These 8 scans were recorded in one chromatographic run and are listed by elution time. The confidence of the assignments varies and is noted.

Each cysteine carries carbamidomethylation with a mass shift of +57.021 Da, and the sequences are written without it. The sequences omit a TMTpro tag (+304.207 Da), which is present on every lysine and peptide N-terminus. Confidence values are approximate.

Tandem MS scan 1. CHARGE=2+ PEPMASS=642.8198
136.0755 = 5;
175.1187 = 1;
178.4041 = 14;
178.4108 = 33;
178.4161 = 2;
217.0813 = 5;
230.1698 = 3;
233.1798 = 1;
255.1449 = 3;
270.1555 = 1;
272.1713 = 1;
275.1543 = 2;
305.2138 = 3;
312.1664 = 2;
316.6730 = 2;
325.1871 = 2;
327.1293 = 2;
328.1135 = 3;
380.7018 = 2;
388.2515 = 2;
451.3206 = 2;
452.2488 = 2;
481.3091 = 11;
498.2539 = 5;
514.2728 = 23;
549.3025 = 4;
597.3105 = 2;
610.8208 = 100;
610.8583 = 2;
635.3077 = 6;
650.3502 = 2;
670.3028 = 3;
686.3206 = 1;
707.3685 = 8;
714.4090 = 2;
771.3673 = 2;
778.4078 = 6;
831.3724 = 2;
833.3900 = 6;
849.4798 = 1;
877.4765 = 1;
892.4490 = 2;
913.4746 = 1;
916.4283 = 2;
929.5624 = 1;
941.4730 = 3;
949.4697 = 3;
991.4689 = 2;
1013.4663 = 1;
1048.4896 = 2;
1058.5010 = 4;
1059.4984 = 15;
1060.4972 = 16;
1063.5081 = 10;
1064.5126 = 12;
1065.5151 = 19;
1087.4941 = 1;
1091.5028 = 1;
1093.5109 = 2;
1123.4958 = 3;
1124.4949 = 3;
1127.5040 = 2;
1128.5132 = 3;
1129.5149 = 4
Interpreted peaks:
m/z 175.1187: y1
m/z 272.1713: y2
m/z 514.2728: y6
m/z 686.3206: y8
m/z 833.3900: y9
m/z 452.2488: b1
m/z 771.3673: b4
m/z 1013.4663: b8
m/z 255.1449: y2-NH3
m/z 312.1664: y3-NH3
m/z 707.3685: b4-CH4SO
m/z 778.4078: b5-CH4SO
m/z 892.4490: b7-CH4SO
m/z 949.4697: b8-CH4SO
m/z 610.8208: precursor-CH4SO 2+
m/z 305.2138: tag ion
Peptide call: M(+15.99)FGDAGGGPR
Assignment confidence: 70%

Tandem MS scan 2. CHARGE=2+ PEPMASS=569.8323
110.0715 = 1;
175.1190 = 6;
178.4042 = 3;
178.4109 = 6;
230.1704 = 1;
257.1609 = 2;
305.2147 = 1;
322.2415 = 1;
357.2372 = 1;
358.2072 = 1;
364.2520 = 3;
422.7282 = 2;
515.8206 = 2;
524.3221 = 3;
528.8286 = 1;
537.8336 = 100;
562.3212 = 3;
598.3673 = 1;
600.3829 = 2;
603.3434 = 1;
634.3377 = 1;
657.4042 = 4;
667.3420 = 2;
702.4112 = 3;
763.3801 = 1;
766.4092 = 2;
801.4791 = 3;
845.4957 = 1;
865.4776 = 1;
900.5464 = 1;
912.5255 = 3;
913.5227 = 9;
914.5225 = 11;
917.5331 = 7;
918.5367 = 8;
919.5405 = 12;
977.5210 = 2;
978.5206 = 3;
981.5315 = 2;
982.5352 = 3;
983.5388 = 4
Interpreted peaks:
m/z 175.1190: y1
m/z 600.3829: y6
m/z 667.3420: b4
m/z 766.4092: b5
m/z 865.4776: b6
m/z 257.1609: y2-NH3
m/z 603.3434: b4-CH4SO
m/z 702.4112: b5-CH4SO
m/z 801.4791: b6-CH4SO
m/z 900.5464: b7-CH4SO
m/z 364.2520: a1
m/z 537.8336: precursor-CH4SO 2+
m/z 305.2147: tag ion
Peptide call: SM(+15.99)AGVVVR
Assignment confidence: 90%
Modifications: oxidation on M2 | Chemical formula: C42[13C]7H88N12[15N]2O14S | Source protein: Heterogeneous nuclear ribonucleoprotein M (HNRNPM, P52272) | Position in protein: 225-232 | Taxon: Homo sapiens

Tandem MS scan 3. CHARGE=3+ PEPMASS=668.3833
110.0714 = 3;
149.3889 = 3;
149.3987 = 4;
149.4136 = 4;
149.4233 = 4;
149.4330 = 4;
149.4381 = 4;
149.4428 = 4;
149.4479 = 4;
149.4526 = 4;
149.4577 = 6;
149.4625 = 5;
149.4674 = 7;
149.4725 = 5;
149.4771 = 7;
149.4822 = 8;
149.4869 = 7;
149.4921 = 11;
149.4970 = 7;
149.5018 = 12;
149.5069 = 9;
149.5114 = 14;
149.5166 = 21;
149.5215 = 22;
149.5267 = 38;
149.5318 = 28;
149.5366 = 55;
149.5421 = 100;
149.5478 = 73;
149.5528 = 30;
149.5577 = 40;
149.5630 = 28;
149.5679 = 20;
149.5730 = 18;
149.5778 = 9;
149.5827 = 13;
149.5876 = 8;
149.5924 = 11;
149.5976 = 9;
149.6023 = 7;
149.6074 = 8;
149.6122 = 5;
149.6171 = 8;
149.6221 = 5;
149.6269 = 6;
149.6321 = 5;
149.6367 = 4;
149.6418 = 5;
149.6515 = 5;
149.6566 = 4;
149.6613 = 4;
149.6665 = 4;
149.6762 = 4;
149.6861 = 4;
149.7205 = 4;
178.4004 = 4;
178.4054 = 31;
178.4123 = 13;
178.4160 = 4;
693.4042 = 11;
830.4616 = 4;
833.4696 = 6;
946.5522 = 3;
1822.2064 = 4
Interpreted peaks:
m/z 693.4042: y7
m/z 830.4616: y8
m/z 833.4696: b5
m/z 946.5522: b6
m/z 110.0714: immonium H
Peptide call: TLEGQLVQHPGPGIPR
Assignment confidence: 45%

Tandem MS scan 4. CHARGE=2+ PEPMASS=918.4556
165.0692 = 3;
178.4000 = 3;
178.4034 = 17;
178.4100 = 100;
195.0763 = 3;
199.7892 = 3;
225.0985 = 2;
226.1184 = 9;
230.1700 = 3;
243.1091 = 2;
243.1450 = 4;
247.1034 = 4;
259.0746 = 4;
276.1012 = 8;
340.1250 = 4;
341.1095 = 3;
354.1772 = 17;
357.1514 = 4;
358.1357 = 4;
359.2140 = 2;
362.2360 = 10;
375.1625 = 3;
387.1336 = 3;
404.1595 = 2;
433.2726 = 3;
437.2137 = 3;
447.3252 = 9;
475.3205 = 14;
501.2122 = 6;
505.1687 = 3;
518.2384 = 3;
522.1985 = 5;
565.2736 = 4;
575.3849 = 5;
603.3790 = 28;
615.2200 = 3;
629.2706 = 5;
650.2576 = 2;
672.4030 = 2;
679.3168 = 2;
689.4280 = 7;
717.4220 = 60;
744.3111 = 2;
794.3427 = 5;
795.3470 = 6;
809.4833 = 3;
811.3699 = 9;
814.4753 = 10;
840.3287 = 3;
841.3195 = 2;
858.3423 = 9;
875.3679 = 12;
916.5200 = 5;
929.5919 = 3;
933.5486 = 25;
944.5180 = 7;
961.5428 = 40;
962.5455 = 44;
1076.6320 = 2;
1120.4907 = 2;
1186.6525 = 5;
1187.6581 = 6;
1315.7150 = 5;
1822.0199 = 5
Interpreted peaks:
m/z 247.1034: y2
m/z 375.1625: y3
m/z 522.1985: y4
m/z 650.2576: y5
m/z 875.3679: y7
m/z 362.2360: b1
m/z 475.3205: b2
m/z 603.3790: b3
m/z 717.4220: b4
m/z 814.4753: b5
m/z 961.5428: b6
m/z 1186.6525: b8
m/z 357.1514: y3-H2O
m/z 358.1357: y3-NH3
m/z 505.1687: y4-NH3
m/z 811.3699: y7-CH4SO
m/z 858.3423: y7-NH3
m/z 944.5180: b6-NH3
m/z 447.3252: a2
m/z 575.3849: a3
m/z 689.4280: a4
m/z 933.5486: a6
m/z 354.1772: int. PQQ
m/z 404.1595: int. QQM(+15.99)
m/z 501.2122: int. PQQM(+15.99)
m/z 629.2706: int. PQQM(+15.99)Q
m/z 962.5455: b6 iso1
m/z 1187.6581: b8 iso1
Peptide call: GLQNPFPQQM(+15.99)QNN
Assignment confidence: 99%
Modifications: oxidation on M10 | Chemical formula: C72[13C]7H123N21[15N]2O25S | Source protein: Mitotic checkpoint serine/threonine-protein kinase BUB1 beta (BUB1B, O60566) | Position in protein: 257-269 | Taxon: Homo sapiens

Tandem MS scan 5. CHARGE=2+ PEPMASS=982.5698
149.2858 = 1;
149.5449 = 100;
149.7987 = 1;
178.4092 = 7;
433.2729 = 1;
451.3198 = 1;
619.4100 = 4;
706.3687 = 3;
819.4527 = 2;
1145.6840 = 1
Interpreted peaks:
m/z 451.3198: y1
m/z 619.4100: y3
m/z 1145.6840: y9
m/z 433.2729: b1
m/z 706.3687: b4
m/z 819.4527: b5
Peptide call: QASDLPASASLPAK
Assignment confidence: 90%
Modifications: only the fixed ones | Chemical formula: C74[13C]14H148N18[15N]4O27 | Source protein: Amino acid transporter heavy chain SLC3A2 (SLC3A2, P08195) | Position in protein: 579-592 | Taxon: Homo sapiens

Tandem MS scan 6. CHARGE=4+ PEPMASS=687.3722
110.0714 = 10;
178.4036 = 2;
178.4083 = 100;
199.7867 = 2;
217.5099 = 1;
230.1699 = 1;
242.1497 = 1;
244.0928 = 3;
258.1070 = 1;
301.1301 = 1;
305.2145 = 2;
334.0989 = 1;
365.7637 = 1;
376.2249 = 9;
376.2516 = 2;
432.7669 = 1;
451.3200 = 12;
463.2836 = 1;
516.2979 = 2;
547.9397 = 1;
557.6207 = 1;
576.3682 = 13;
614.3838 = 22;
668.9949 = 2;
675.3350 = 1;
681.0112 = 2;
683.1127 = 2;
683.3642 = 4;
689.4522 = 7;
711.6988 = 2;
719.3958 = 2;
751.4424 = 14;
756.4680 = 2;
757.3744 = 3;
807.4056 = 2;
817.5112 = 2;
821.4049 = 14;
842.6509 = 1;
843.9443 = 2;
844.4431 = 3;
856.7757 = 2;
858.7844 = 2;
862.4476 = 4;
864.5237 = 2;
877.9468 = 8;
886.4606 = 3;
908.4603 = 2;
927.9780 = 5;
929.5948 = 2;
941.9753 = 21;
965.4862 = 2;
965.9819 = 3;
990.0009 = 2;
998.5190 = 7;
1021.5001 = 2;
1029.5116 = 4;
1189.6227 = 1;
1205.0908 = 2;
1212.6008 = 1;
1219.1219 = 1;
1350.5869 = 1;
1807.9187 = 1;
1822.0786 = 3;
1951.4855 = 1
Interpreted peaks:
m/z 451.3200: y1
m/z 614.3838: y2
m/z 751.4424: y3
m/z 376.2249: y3 2+
m/z 864.5237: y4
m/z 432.7669: y4 2+
m/z 843.9443: y11 2+
m/z 908.4603: y12 2+
m/z 965.4862: y13 2+
m/z 1029.5116: y14 2+
m/z 376.2516: b1
m/z 463.2836: b2
m/z 576.3682: b3
m/z 689.4522: b4
m/z 817.5112: b5
m/z 683.1127: precursor-NH3 4+
m/z 110.0714: immonium H
m/z 305.2145: tag ion
m/z 683.3642: precursor-NH3 4+ iso1
m/z 844.4431: y11 2+ iso1
m/z 965.9819: y13 2+ iso1
Peptide call: ASLLQNESTNEQLQIHYK and a sodium ion in place of a proton (+21.982 Da), position not fixed by the fragments
Assignment confidence: 90%
Source protein: COP9 signalosome complex subunit 4 (COPS4, Q9BT78) | Position in protein: 171-188 | Taxon: Homo sapiens

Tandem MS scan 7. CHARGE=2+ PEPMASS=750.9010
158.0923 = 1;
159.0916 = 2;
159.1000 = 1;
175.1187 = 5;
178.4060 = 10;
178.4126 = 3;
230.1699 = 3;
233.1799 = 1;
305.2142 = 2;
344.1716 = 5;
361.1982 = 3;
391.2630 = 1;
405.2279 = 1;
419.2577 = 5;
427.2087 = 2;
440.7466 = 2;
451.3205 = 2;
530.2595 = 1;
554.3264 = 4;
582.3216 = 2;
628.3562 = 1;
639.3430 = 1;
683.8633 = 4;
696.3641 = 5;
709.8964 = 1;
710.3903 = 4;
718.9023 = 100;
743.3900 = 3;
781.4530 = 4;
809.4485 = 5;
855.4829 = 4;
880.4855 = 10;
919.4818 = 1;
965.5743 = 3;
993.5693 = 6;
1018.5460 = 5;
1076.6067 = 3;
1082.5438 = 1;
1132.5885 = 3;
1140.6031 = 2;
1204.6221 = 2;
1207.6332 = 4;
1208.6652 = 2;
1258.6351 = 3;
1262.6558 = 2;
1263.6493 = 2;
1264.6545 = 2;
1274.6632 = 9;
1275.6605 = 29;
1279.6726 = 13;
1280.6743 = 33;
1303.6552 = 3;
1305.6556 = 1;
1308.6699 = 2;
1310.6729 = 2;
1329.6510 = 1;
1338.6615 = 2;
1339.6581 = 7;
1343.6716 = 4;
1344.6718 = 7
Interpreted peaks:
m/z 175.1187: y1
m/z 361.1982: y2
m/z 919.4818: y8
m/z 1082.5438: y9
m/z 419.2577: b1
m/z 582.3216: b2
m/z 639.3430: b3
m/z 696.3641: b4
m/z 809.4485: b5
m/z 880.4855: b6
m/z 993.5693: b7
m/z 1140.6031: b8
m/z 158.0923: y1-NH3
m/z 344.1716: y2-NH3
m/z 628.3562: y5-CH4SO
m/z 855.4829: y8-CH4SO
m/z 1018.5460: y9-CH4SO
m/z 1076.6067: b8-CH4SO
m/z 1308.6699: b9-H2O
m/z 391.2630: a1
m/z 554.3264: a2
m/z 781.4530: a5
m/z 965.5743: a7
m/z 718.9023: precursor-CH4SO 2+
m/z 159.0916: immonium W
m/z 305.2142: tag ion
Peptide call: NYGGIALM(+15.99)WR
Assignment confidence: 99%
Modifications: oxidation on M8 | Chemical formula: C62[13C]7H106N16[15N]2O17S | Source protein: 6-phosphogluconate dehydrogenase, decarboxylating (PGD, P52209) | Position in protein: 354-363 | Taxon: Homo sapiens

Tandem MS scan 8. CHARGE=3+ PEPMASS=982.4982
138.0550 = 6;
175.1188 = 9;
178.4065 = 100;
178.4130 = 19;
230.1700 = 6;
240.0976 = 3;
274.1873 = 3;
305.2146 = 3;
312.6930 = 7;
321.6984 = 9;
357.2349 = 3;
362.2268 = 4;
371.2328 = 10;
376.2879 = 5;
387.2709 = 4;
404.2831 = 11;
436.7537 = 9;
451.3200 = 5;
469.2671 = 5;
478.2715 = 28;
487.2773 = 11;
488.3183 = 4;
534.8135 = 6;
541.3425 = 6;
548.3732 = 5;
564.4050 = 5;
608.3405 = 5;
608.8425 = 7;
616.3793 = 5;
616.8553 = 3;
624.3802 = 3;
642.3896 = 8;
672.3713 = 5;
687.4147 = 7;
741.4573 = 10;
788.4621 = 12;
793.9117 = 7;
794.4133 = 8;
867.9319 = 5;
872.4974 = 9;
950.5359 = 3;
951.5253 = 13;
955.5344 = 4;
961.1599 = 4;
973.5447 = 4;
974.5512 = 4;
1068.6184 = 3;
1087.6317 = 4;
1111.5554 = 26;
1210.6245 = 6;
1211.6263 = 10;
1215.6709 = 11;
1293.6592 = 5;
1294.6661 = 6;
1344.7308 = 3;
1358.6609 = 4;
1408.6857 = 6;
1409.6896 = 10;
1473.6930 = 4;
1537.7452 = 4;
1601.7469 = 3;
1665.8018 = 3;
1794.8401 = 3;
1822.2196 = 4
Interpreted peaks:
m/z 175.1188: y1
m/z 274.1873: y2
m/z 387.2709: y3
m/z 488.3183: y4
m/z 616.3793: y5
m/z 687.4147: y6
m/z 788.4621: y7
m/z 951.5253: y8
m/z 1111.5554: y9
m/z 1210.6245: y10
m/z 404.2831: b1
m/z 541.3425: b2
m/z 642.3896: b3
m/z 321.6984: b3 2+
m/z 741.4573: b4
m/z 371.2328: b4 2+
m/z 872.4974: b5
m/z 436.7537: b5 2+
m/z 973.5447: b6
m/z 487.2773: b6 2+
m/z 1215.6709: b8
m/z 608.3405: b8 2+
m/z 672.3713: b9 2+
m/z 793.9117: b11 2+
m/z 1293.6592: y11-CH4SO
m/z 1408.6857: y12-CH4SO
m/z 624.3802: b3-H2O
m/z 312.6930: b3-H2O 2+
m/z 362.2268: b4-H2O 2+
m/z 955.5344: b6-H2O
m/z 478.2715: b6-H2O 2+
m/z 1068.6184: b7-H2O
m/z 534.8135: b7-H2O 2+
m/z 376.2879: a1
m/z 305.2146: tag ion
m/z 608.8425: b8 2+ iso1
m/z 794.4133: b11 2+ iso1
m/z 974.5512: b6 iso1
m/z 1211.6263: y10 iso1
m/z 1294.6661: y11-CH4SO iso1
m/z 1409.6896: y12-CH4SO iso1
Peptide call: VHTVMTLEQQDM(+15.99)VCYTAQTLVR at M+2
Assignment confidence: 99%
Modifications: oxidation on M12 | Chemical formula: C119[13C]7H208N32[15N]2O40S3 | Source protein: Interleukin enhancer-binding factor 2 (ILF2, Q12905) | Position in protein: 298-319 | Taxon: Homo sapiens

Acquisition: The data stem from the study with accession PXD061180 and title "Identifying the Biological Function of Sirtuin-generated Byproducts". Biological source: Homo sapiens. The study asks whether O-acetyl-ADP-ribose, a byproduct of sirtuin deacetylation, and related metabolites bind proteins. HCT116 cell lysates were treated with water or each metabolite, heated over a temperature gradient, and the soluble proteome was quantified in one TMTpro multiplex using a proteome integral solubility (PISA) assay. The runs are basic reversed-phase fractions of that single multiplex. Proteins were subjected to digestion with trypsin. The fragmentation method was HCD, and the measurements were made on Orbitrap Fusion Lumos.